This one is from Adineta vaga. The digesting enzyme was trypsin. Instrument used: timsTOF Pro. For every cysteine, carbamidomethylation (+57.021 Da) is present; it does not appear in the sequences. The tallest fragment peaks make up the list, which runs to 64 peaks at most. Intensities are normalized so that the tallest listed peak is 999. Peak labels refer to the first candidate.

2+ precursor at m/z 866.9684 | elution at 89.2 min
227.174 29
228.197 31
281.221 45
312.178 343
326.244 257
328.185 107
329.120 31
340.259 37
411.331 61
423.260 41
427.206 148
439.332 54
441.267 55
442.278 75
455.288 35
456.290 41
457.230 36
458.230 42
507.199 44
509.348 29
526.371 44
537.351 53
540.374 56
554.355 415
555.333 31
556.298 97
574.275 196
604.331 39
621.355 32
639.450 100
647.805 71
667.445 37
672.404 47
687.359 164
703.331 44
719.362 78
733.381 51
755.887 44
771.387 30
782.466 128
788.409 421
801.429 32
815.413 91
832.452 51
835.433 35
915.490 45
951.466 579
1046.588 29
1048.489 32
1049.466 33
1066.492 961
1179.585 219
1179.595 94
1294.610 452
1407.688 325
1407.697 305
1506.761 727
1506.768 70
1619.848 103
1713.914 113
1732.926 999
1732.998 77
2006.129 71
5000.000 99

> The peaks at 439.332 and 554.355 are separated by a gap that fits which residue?
The observed gap, 115.023, agrees with the residue mass of aspartate (D), 115.027.

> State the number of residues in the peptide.
Residues: 14.

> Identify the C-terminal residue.
Arginine, written R.

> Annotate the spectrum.
312.18 y2 +HR | 427.21 y3 +D | 574.28 y4 +F | 687.36 y5 +L | 788.41 y6 +T | 951.47 y7 +Y | 1066.49 y8 +D | 1179.59 y9 +I | 1294.61 y10 +D | 647.81 y10^2+ | 1407.69 y11 +L | 1506.76 y12 +V | 1619.85 y13 +L | 227.17 b2 +LL | 326.24 b3 +V | 439.33 b4 +L | 554.36 b5 +D | 667.45 b6 +I | 782.47 b7 +D | 1046.59 b9 +YT | 771.39 y6-NH3 | 1048.49 y8-H2O | 1049.47 y8-NH3 | 801.43 y13-H2O^2+ | 411.33 a4 | 1732.93 precursor | 328.19 int VLD | 457.23 int LDID

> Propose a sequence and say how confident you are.
LLVLDIDYTLFDHR, probability 99%

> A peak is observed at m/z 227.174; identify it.
The peak at m/z 227.174 comes from b2, that is, the first 2 residues (LL), charge 1+.

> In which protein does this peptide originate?
Ubiquitin-like domain-containing CTD phosphatase 1 (EDS130_LOCUS20883, A0A815Y8T0, Adineta ricciae), residues 147 to 160 (other genes whose proteins hold it: 5).

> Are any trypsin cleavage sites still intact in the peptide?
No missed sites.

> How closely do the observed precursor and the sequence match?
The calculated m/z equals 866.9671; accordingly, the error equals +1.5 ppm.